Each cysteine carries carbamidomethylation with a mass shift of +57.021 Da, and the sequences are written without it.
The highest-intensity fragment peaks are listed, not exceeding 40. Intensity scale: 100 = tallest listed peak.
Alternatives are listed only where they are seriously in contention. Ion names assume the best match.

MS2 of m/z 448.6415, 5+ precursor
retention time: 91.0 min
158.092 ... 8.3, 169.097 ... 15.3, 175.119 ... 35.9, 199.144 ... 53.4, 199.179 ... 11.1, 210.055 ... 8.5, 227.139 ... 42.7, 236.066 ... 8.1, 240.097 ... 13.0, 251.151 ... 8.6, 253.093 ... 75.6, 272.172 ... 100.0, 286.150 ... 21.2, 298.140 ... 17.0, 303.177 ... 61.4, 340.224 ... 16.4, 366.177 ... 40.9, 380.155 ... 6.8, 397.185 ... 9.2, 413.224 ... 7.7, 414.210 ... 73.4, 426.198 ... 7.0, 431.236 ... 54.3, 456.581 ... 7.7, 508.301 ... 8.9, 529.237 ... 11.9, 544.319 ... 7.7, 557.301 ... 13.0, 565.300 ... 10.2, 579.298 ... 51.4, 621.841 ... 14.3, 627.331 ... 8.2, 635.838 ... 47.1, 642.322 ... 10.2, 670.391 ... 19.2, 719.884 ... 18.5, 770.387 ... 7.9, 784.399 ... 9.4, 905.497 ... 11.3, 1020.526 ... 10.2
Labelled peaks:
y1: 175.119
y2: 303.177
y3: 431.236
y4: 544.319
b2: 253.093
b3: 366.177
b4: 529.237
b5: 642.322
b6: 770.387
b8: 1020.526
b9 2+: 579.298
b10 2+: 635.838
b11 3+: 456.581
b12 2+: 719.884
b13 2+: 784.399
y1-NH3: 158.092
y2-NH3: 286.150
y3-H2O: 413.224
y3-NH3: 414.210
b10-NH3 2+: 627.331
internal-PA: 169.097
internal-HI: 251.151
internal-PAE: 298.140
internal-PAEQ: 426.198
Best candidate: DHIYLQLHHLPAEQLQQR
Reliability: 99%
Alternative assignments: none close
PTMs: none
Calculated monoisotopic mass: 2238.1658 Da
Mass error: +2.4 ppm
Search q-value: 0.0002
Measured neutral mass: 2238.171 Da
Order not shown by the fragments: D1-H2, L7-H8

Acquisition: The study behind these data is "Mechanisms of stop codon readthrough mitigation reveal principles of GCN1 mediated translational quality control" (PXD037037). Species listed for the study: Caenorhabditis elegans and Homo sapiens. The protein sample was treated with trypsin for digestion. Acquisition: HCD on Q Exactive HF.